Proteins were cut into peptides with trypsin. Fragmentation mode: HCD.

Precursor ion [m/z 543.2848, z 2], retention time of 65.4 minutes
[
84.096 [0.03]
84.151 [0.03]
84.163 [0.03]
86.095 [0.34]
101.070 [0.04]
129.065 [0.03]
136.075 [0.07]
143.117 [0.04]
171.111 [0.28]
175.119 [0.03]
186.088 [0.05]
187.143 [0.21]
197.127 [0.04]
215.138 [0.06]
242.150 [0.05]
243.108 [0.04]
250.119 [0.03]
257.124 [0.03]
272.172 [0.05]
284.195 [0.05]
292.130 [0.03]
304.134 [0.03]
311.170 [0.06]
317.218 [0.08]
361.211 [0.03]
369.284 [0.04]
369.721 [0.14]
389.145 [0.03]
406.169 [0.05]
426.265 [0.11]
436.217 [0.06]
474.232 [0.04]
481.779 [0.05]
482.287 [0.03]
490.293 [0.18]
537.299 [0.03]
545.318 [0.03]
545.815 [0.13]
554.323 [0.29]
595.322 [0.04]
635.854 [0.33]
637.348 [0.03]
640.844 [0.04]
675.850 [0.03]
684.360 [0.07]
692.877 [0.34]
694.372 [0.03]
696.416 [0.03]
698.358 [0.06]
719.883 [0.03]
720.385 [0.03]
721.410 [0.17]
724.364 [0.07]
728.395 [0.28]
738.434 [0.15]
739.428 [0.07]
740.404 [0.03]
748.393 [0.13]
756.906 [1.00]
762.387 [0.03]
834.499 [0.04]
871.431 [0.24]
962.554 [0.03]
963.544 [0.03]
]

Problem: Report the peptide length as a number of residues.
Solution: 8 residues long.

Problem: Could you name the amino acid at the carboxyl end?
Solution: R (arginine).

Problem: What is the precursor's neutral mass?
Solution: Computed: 1084.555 Da. Method: (m/z − 1.00728) × 2.

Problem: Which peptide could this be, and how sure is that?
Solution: TIFEEYKR, fairly confident, 90%

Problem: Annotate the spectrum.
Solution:
ion	m/z
y1	175.119
y4	595.322
y5	724.364
y6	871.431
y6 2+	436.217
b2	215.138
b2-H2O	197.127
a2	187.143
Imm-L/I	86.095
Imm-Y	136.075

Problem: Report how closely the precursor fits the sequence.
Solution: Referenced to the computed m/z of 543.2849, the error is -0.2 ppm.